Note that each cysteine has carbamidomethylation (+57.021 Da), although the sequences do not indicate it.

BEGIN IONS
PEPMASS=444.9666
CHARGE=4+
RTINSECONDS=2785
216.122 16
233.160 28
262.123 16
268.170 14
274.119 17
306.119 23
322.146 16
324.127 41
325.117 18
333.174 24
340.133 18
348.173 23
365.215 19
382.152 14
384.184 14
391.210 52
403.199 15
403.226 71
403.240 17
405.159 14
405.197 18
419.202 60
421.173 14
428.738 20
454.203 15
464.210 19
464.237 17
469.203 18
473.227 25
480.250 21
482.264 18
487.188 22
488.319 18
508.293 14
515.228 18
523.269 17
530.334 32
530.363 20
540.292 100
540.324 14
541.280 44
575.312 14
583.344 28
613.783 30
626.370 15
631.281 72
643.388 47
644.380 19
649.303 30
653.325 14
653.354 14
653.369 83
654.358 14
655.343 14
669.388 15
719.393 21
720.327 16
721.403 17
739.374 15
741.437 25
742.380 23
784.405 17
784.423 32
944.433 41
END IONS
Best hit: EGHLPDAICMIHVER 99%
Mods: only the fixed ones
Chemical formula: C75H121N23O23S2
Theoretical neutral mass: 1775.8447 Da
Mass error: -4.2 ppm
Share of listed intensity explained: 36%
Bond coverage: 7 of 14
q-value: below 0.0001
Protein match: Y+L amino acid transporter 1 (SLC7A7, Q9UM01)
Protein's organism: Homo sapiens
Precursor neutral mass: 1775.837 Da
Peak labels: 306.12 b3-H2O, 324.13 b3, 403.23 y3, 405.16 ICM internal, 419.20 b4-H2O, 464.21 y7-NH3 2+, 540.29 y4, 613.78 y10-NH3 2+, 631.28 b6-H2O, 653.37 y5, 720.33 b7, 784.41 y6, 944.43 y7

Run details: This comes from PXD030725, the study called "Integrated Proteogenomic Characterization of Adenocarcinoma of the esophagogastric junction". Sample origin: Homo sapiens. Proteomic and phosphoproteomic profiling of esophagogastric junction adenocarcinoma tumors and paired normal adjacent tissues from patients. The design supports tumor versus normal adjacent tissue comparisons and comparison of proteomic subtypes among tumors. The proteins underwent trypsin digestion. The measurements were made on autoflex.